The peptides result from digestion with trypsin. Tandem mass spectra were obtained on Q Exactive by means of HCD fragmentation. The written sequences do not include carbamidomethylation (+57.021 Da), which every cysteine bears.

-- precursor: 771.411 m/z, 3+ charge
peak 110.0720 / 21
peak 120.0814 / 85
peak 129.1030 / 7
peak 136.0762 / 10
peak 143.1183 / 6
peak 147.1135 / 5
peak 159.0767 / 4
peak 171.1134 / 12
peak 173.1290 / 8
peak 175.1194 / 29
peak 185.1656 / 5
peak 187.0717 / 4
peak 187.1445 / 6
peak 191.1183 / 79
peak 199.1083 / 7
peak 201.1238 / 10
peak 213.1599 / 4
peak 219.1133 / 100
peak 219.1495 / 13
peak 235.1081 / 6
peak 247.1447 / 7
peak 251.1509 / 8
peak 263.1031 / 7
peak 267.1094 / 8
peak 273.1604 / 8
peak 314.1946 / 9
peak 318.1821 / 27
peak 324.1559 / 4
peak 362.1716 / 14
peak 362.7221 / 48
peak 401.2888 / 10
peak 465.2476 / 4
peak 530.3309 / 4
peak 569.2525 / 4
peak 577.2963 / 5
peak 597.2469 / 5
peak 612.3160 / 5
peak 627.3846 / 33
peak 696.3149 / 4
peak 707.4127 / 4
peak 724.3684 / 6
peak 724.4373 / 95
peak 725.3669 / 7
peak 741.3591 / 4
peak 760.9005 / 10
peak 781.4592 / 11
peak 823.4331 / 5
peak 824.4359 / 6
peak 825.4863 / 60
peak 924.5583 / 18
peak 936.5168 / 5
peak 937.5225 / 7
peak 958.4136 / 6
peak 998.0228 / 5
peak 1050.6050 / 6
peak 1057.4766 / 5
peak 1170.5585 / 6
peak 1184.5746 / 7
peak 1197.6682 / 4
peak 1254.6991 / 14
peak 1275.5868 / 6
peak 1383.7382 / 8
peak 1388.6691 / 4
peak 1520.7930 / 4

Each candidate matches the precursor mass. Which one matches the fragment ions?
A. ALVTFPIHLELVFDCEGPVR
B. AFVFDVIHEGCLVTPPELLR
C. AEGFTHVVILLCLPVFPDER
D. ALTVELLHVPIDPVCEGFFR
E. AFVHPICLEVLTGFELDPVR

AFVFDVIHEGCLVTPPELLR (B).

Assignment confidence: 99%
Annotation: 110.0720 = imm. H, 120.0814 = imm. F, 171.1134 = TP-CO internal, 173.1290 = VT-CO internal, 175.1194 = y1+, 185.1656 = VI-CO internal, 187.0717 = EG internal, 191.1183 = a2+, 199.1083 = TP internal, 201.1238 = VT internal, 213.1599 = VI internal, 219.1133 = b2+, 219.1495 = FV-CO internal, 235.1081 = FD-CO internal, 247.1447 = FV internal, 251.1509 = IH internal, 263.1031 = FD internal, 267.1094 = HE internal, 314.1946 = y5++, 318.1821 = b3+, 324.1559 = PPE internal, 362.1716 = VFD internal, 362.7221 = y6++, 401.2888 = y3+, 465.2476 = b4+, 530.3309 = y4+, 627.3846 = y5+, 707.4127 = y6-NH3+, 724.4373 = y6+, 760.9005 = y13++, 825.4863 = y7+, 924.5583 = y8+, 998.0228 = y17++, 1197.6682 = y10+, 1254.6991 = y11+, 1275.5868 = b11+, 1383.7382 = y12+, 1388.6691 = b12+, 1520.7930 = y13+
Probably mixed in: TGEGFLLVFSVTDR, 2+, precursor 770.90. Ions: 159.0767 = b2+, 577.2963 = y5+, 724.3684 = y6+, 823.4331 = y7+, 936.5168 = y8+